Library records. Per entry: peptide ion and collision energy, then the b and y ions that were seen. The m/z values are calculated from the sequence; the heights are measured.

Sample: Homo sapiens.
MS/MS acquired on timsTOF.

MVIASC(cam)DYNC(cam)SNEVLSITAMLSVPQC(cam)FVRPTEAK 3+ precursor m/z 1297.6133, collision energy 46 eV
344.200 100 b3+
415.237 15 b4+
502.269 38 b5+
666.840 51 y11++
759.890 52 y13++
777.327 48 b7+
917.471 51 y16++
940.390 39 b8+
967.995 83 y17++
1054.433 46 b9+
1419.203 33 y25++
1615.270 41 y28++

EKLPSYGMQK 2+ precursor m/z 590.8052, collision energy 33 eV
258.145 21 b2+
275.171 22 y2+
371.229 56 b3+
463.233 13 y4+
626.297 37 y5+
713.329 63 y6+
810.381 100 y7+
906.439 21 b8+
923.466 47 y8+

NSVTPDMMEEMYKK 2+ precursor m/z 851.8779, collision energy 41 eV
402.198 20 b4+
438.271 93 y3+
569.312 39 y4+
698.354 19 y5+
958.437 100 y7+
1089.478 56 y8+
1204.505 63 y9+
1301.557 22 y10+
1402.605 31 y11+

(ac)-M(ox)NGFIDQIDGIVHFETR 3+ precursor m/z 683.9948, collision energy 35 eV
276.167 35 y2+
479.759 58 y8++
552.278 41 y4+
593.814 61 y10++
689.337 73 y5+
715.357 46 y12++
771.899 100 y13++
788.405 42 y6+
845.433 98 y14++
901.489 32 y7+
958.510 32 y8+
1073.537 20 y9+

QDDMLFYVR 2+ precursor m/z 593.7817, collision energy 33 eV
244.093 100 b2+
584.319 75 y4+
697.403 65 y5+
828.444 40 y6+
943.471 24 y7+

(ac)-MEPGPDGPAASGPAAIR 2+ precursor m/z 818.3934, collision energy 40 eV
288.203 83 y2+
303.101 9 b2+
400.154 52 b3+
527.330 50 y5+
584.352 30 y6+
671.383 69 y7+
742.421 100 y8+
823.329 24 b8+
894.366 33 b9+
910.510 43 y10+
965.403 63 b10+
967.532 33 y11+
1082.559 32 y12+
1179.612 8 y13+
1236.633 24 y14+
1333.686 42 y15+

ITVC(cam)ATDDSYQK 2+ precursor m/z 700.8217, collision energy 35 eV
215.139 86 b2+
275.171 79 y2+
314.207 82 b3+
525.267 100 y4+
640.294 86 y5+
755.321 64 y6+
761.350 34 b7+
856.368 55 y7+
927.405 70 y8+
963.409 43 b9+
1087.436 93 y9+
1186.505 59 y10+
1287.552 55 y11+

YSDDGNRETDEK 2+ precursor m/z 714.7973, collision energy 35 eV
276.155 71 y2+
366.130 92 b3+
652.221 24 b6+
777.374 55 y6+
808.322 32 b7+
948.438 100 y8+
1153.439 44 b10+
1282.482 41 b11+

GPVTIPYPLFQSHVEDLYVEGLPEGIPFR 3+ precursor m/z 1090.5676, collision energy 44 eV
254.150 94 b3+
419.240 95 y3+
468.282 100 b5+
728.398 50 b7+
815.441 87 y7+
928.525 64 y8+
985.547 24 y9+
1078.557 62 b19++
1114.589 11 y10+
1228.131 95 b22++
1271.652 82 y22++
1401.711 27 y24++

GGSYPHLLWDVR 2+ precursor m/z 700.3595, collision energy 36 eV
274.187 100 y2+
462.198 23 b5+
575.294 60 y4+
599.257 29 b6+
688.378 39 y5+
712.341 30 b7+
801.462 44 y6+
825.425 29 b8+
938.521 41 y7+
1011.505 32 b9+
1035.573 51 y8+
1126.532 46 b10+

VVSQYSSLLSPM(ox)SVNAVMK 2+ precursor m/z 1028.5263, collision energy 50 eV
377.222 77 y3+
414.235 44 b4+
448.259 47 y4+
562.302 70 y5+
577.298 45 b5+
664.330 47 b6+
748.402 13 y7+
864.446 42 b8+
977.530 47 b9+
992.490 34 y9+
1064.562 77 b10+
1079.522 43 y10+
1192.606 100 y11+
1392.723 17 y13+
1479.755 7 y14+

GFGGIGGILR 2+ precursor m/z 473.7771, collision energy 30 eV
205.097 7 b2+
262.119 11 b3+
288.203 4 y2+
319.140 8 b4+
401.287 5 y3+
432.224 2 b5+
458.309 8 y4+
515.330 91 y5+
628.414 17 y6+
685.436 22 y7+
742.457 100 y8+

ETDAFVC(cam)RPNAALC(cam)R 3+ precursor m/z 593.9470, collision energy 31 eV
479.256 97 y8++
559.271 50 y9++
590.308 44 y5+
608.806 76 y10++
682.340 100 y11++
717.858 81 y12++
775.372 41 y13++
801.404 26 y7+